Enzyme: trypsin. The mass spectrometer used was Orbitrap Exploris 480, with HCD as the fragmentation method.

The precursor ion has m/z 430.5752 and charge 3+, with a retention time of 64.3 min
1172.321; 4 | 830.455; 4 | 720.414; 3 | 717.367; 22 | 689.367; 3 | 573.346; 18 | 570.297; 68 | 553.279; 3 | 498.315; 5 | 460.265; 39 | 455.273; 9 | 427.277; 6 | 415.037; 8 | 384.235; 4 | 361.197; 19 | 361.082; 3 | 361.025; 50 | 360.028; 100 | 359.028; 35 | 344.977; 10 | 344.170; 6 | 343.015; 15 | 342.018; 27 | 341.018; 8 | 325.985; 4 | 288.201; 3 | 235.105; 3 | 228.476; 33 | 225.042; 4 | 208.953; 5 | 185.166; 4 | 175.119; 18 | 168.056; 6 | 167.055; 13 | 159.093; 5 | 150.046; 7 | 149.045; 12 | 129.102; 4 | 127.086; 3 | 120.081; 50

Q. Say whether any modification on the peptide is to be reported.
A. Nope.

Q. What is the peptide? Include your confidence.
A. RIGGADFLVWR
Match confidence: 99%
Not ruled out: -

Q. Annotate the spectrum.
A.
immonium F	120.081
b2-NH3(2+)	127.086
immonium W	159.093
y1	175.119
y2-NH3	344.170
y2	361.197
b4	384.235
a5	427.277
b5	455.273
y3	460.265
b6-NH3	553.279
b6	570.297
y4	573.346
a7	689.367
b7	717.367
y5	720.414
b8	830.455

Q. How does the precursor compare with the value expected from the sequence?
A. The calculated m/z is 430.5753, so the error is -0.2 ppm.

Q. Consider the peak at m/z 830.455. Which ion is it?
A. The peak at m/z 830.455 is assigned to b8, which represents the first 8 residues (RIGGADFL), charge 1+.

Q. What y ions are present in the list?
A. y1, y2, y3, y4 and y5.

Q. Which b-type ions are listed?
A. b4, b5, b6, b7 and b8.